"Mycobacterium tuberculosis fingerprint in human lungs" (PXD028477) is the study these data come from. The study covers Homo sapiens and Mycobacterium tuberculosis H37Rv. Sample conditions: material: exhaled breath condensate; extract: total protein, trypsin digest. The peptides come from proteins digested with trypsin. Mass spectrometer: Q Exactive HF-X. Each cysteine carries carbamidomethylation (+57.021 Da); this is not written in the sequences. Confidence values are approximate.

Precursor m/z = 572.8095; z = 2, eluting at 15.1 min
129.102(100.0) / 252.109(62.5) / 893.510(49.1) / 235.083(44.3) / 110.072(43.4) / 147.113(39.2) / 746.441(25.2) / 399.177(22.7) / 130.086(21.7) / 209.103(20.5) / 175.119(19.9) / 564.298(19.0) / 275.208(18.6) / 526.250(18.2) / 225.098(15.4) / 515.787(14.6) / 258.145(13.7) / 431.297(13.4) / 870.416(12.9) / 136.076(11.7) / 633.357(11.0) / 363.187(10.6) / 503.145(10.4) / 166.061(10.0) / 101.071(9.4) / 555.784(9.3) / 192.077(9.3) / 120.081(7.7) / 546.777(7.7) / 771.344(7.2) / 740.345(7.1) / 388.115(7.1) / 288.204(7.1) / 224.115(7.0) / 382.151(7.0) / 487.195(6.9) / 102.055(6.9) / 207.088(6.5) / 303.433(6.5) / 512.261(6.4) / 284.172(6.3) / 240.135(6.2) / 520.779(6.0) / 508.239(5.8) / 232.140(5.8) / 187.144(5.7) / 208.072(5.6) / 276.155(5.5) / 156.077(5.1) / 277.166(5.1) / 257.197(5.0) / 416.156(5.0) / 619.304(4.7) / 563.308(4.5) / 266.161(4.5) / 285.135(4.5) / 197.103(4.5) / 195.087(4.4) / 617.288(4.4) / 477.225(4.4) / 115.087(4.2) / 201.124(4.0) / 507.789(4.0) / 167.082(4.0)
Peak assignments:
  147.113 y1 +K
  275.208 y2 +K
  431.297 y4 +GV
  633.357 y6 +SD
  746.441 y7 +I
  893.510 y8 +F
  515.787 y9^2 +H
  252.109 b2 +NH
  399.177 b3 +F
  512.261 b4 +I
  771.344 b7 +SDG
  870.416 b8 +V
  129.102 y1-H2O
  130.086 y1-NH3
  257.197 y2-H2O
  235.083 b2-NH3
  382.151 b3-NH3
  224.115 a2
  564.298 p-NH3^2
  201.124 int(IS)
  285.135 int(HF)
  110.072 immonium H
  120.081 immonium F
Possible sequences:
* NHFISDGVKK | 0.99
Modifications: none
Precursor mass error: +0.7 ppm
Intensity explained: 63%
Taxon: Bos taurus
Cleavage: one end was not made by the enzyme
Stretches of unproven order: S5-D6